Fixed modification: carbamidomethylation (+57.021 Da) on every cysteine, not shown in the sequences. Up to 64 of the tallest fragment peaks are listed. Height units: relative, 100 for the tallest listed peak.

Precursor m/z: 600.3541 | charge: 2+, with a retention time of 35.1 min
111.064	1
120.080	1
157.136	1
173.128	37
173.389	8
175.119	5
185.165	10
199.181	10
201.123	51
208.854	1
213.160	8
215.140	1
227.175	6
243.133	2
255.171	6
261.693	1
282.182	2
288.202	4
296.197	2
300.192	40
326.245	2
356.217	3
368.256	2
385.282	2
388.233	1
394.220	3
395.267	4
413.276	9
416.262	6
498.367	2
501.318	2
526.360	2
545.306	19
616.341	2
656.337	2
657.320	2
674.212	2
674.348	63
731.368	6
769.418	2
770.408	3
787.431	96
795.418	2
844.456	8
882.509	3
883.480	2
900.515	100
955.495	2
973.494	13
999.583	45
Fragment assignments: 175.119 = y1, 288.202 = y2, 416.262 = y3, 545.306 = y4, 674.348 = y5, 787.431 = y6, 394.220 = y6 2+, 900.515 = y7, 999.583 = y8, 201.123 = b2, 300.192 = b3, 413.276 = b4, 526.360 = b5, 656.337 = y5-H2O, 657.320 = y5-NH3, 769.418 = y6-H2O, 770.408 = y6-NH3, 882.509 = y7-H2O, 883.480 = y7-NH3, 282.182 = b3-H2O, 395.267 = b4-H2O, 173.128 = a2, 385.282 = a4, 498.367 = a5, 185.165 = int LV-CO, 199.181 = int LL-CO, 213.160 = int LV, 215.140 = int LE-CO, 227.175 = int LL, 243.133 = int LE, 326.245 = int LVL, 356.217 = int LLE
Candidate sequences:
  SLVLLEEQLR (99%)
Modifications: none
Monoisotopic mass: 1198.6921 Da
Cleavages seen: 8 of 9
Neutral mass: 1198.694 Da
Order not shown by the fragments: S1-L2

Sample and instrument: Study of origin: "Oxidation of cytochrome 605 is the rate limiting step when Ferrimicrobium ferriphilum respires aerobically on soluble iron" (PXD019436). Sample source (organism): Ferrimicrobium acidiphilum DSM 19497. Experimental condition: run type: fraction series; strain: DSM 19497; material: cells; fraction: basic reverse phase fraction 09. The protease used was trypsin. Instrument used: Orbitrap Fusion. Fragmentation used: HCD.